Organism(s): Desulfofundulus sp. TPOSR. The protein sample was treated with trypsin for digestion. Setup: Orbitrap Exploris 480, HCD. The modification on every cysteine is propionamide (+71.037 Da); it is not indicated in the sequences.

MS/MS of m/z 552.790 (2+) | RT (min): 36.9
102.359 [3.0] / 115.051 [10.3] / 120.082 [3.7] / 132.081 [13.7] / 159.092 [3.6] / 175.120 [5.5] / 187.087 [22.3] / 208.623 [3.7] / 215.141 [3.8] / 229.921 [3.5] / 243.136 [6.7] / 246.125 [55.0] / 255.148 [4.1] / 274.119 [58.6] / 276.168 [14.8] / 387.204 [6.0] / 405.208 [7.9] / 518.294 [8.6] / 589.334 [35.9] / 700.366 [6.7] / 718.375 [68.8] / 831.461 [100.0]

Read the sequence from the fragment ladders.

The precursor is at m/z 552.790, its charge is 2+, and its neutral mass is 1103.565 Da.

y series, read from the C-terminus, starting from water plus a proton (19.018):
y1 175.120: +156.102 = R
y2 276.168: +101.048 = T
y3 405.208: +129.040 = E
y4 518.294: +113.086 = L/I
y5 589.334: +71.040 = A
y6 718.375: +129.041 = E
y7 831.461: +113.086 = L/I
Remainder from the last y ion to MH+: 273.11 = a gap consistent with C(+71.04) + V, or S + W

b series, read from the N-terminus, beginning at a proton (1.007):
b2 274.119: +273.112 = a gap consistent with C(+71.04) + V, or S + W
b3 387.204: +113.085 = L/I
b? 700.366: +313.162 = a gap of unknown composition
Delta mass, final b ion to full peptide (MH+ minus water): 386.20 = a gap of unknown composition

Partial sequence: <273.112>LEALETR. Leu and Ile weigh the same, so both are written L.

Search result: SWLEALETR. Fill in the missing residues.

273.112: SW, 273.111 by calculation
Whole peptide: calculated 1103.561 Da, measured 1103.565.

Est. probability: 0.99
Peak assignments: 175.120: y1, 276.168: y2, 405.208: y3, 518.294: y4, 589.334: y5, 718.375: y6, 831.461: y7, 274.119: b2, 387.204: b3, 700.366: b6, 246.125: a2, 215.141: int LE-CO, 243.136: int LE, 159.092: imm(W)